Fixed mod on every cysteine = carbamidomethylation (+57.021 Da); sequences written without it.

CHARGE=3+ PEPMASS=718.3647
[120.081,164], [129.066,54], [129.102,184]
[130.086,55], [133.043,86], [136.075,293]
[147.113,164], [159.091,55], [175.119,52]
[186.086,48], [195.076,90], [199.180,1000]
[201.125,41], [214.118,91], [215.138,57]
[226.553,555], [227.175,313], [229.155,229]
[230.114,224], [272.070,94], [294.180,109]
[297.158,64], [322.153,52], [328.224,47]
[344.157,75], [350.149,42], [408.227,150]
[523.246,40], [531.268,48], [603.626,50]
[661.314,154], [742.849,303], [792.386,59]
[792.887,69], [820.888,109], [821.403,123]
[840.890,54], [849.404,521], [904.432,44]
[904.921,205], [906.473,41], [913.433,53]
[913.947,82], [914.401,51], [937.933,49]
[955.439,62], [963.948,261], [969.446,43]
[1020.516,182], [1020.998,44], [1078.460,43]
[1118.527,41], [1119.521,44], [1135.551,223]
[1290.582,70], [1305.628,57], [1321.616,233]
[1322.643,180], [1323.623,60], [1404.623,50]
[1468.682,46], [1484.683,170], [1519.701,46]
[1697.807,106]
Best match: LITQGGVYWDNNRIDNFK
Reliability: secure, 99%
Error: +1.0 ppm
Cleavages seen: 14 of 17
Precursor neutral mass: 2152.072 Da
Residues the ladder does not order: N12-I14
Fragment annotation:
mz,ion
147.113,y1
294.180,y2
408.227,y3
523.246,y4
906.473,y7
1020.516,y8
1135.551,y9
1321.616,y10
661.314,y10^2+
1484.683,y11
742.849,y11^2+
792.386,y12^2+
820.888,y13^2+
1697.807,y14
849.404,y14^2+
913.433,y15^2+
963.948,y16^2+
227.175,b2
328.224,b3
129.102,y1-H2O
130.086,y1-NH3
1118.527,y9-NH3
840.890,y14-NH3^2+
904.432,y15-H2O^2+
904.921,y15-NH3^2+
955.439,y16-NH3^2+
199.180,a2
186.086,internal QG
214.118,internal GGV
215.138,internal IT
230.114,internal TQ
322.153,internal YW-CO
344.157,internal TQGG
350.149,internal YW
120.081,immonium F
136.075,immonium Y
159.091,immonium W
792.887,y12^2+ M+1
1119.521,y9-NH3 M+1

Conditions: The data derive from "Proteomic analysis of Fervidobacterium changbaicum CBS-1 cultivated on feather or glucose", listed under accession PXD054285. The sample is from Fervidobacterium changbaicum. The sample: strain: CBS-1; genome: CP026721. The digest was prepared with trypsin. Spectra were acquired on Orbitrap Exploris 480.